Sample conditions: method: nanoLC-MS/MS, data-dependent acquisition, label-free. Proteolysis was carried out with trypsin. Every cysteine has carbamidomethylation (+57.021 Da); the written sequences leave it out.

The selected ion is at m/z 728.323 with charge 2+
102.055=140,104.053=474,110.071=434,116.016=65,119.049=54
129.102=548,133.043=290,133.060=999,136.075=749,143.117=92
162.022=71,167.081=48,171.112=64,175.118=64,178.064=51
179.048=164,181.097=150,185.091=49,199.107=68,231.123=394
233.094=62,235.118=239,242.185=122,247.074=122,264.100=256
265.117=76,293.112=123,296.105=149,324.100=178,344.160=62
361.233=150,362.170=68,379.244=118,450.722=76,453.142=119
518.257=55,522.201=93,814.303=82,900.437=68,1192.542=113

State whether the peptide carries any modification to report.
Nope.

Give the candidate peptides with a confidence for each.
IKHPTYCYEMN 0.99

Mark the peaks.
y1 = 133.060 | Y immonium = 136.075 | M immonium = 104.053 | H immonium = 110.071 | C(cam) immonium = 133.043 | y2 = 264.100 | HP internal = 235.118 | YC internal = 324.100 | PT-H2O internal = 181.097 | b3-H2O = 361.233 | YC-CO internal = 296.105 | E immonium = 102.055 | YE internal = 293.112 | y2-NH3 = 247.074 | b2 = 242.185 | CYE internal = 453.142 | b3 = 379.244 | b9 = 1192.542 | PTYC internal = 522.201 | PTYCYE internal = 814.303 | TY internal = 265.117 | b7^2 = 450.722 | PT internal = 199.107 | PTY internal = 362.170 | b7 = 900.437 | PT-CO internal = 171.112 | PTY-H2O internal = 344.160

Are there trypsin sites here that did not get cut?
1, after K2.

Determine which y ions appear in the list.
y1 and y2.

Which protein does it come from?
Murinoglobulin-1 (Mug1, Q03626), residues 683 to 693.